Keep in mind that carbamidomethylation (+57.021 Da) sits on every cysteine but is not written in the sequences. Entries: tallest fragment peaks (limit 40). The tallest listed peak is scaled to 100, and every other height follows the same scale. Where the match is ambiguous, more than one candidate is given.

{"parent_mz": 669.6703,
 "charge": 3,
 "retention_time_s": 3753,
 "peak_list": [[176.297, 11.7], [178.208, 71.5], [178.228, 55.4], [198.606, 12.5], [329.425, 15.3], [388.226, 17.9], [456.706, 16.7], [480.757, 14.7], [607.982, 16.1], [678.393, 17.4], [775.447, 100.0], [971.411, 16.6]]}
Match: SCEK(gg)EVVSAQPATFLAR
Confidence in the match: toss-up
Not ruled out: none
Measured neutral mass: 2005.989 Da
Peak annotations: 678.393 (y6), 775.447 (y7), 388.226 (y7++)

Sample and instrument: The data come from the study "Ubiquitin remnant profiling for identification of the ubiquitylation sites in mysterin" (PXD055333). Derived from Homo sapiens. Experimental condition: strain: HEK293T; material: cells; extract: K-ε-GG ubiquitin remnant peptide enrichment. The protein sample was treated with trypsin for digestion. Recorded with HCD fragmentation (instrument: Orbitrap Fusion Lumos).